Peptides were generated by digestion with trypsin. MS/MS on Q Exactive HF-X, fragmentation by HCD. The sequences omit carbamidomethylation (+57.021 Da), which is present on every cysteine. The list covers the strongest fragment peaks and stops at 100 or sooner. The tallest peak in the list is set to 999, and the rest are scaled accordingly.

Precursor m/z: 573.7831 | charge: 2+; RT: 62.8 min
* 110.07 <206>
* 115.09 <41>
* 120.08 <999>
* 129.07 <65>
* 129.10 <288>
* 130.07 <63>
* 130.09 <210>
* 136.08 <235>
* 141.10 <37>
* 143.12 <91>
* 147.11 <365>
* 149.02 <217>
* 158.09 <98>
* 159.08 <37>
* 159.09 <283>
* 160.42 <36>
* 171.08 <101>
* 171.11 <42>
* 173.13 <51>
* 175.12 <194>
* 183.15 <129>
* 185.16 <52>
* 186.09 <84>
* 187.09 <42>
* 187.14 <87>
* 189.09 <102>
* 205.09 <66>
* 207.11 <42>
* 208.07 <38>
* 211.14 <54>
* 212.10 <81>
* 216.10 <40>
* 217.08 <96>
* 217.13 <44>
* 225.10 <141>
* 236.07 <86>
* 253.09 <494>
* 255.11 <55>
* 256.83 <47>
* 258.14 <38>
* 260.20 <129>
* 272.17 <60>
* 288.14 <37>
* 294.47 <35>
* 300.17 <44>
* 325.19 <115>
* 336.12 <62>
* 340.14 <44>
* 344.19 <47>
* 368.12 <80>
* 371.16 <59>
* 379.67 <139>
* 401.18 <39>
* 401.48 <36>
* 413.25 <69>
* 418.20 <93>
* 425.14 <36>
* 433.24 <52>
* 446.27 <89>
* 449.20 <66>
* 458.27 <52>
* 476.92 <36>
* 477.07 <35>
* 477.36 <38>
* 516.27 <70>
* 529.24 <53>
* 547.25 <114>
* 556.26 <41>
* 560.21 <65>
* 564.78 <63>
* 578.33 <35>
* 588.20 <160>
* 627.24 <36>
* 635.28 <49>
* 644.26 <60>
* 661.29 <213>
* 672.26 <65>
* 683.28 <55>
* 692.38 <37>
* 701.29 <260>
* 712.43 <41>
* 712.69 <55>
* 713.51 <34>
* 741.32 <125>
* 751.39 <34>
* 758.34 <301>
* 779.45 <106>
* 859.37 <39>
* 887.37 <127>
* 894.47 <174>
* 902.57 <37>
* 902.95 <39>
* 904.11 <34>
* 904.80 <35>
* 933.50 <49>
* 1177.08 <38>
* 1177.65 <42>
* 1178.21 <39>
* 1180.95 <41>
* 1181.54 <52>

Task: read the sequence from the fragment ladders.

Precursor (2+) at m/z 573.7831: neutral mass 1145.552 Da.

y series, C-terminal residue first, counted from water plus a proton (19.018):
y1 147.11: +128.09 = K
y2 260.20: +113.09 = L/I
y3 446.27: +186.07 = W
y 779.45: +333.18 = a gap of unknown composition
y 894.47: +115.02 = D
Beyond the last y ion, up to the whole peptide (MH+): 252.09 = possibly D + H

b ladder as read from the N-terminus, with a proton (1.007) as the base:
b2 253.09: +252.08 = possibly D + H
b3 368.12: +115.03 = D
b4 425.14: +57.02 = G
b5 588.20: +163.06 = Y
b6 701.29: +113.09 = L/I
b7 887.37: +186.08 = W
Whole peptide (MH+, less water) minus the last b ion: 241.18 = possibly K + L/I

From these steps alone: <252.08>DGYLWLK. Any L could be I.

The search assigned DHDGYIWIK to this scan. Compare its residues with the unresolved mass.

252.08: DH, 252.086 by calculation
Its calculated mass is 1145.551 Da, and the precursor gives 1145.552.

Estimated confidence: 99%
Ion assignments: 110.07 Imm-H, 129.10 y1-H2O, 130.09 y1-NH3, 136.08 Imm-Y, 147.11 y1, 159.09 Imm-W, 225.10 a2, 253.09 b2, 260.20 y2, 336.12 int DGY, 368.12 b3, 425.14 b4, 446.27 y3, 449.20 int DGYI, 516.27 y8^2, 560.21 a5, 564.78 parent-H2O^2, 588.20 b5, 683.28 b6-H2O, 701.29 b6, 779.45 y6, 859.37 a7, 887.37 b7, 894.47 y7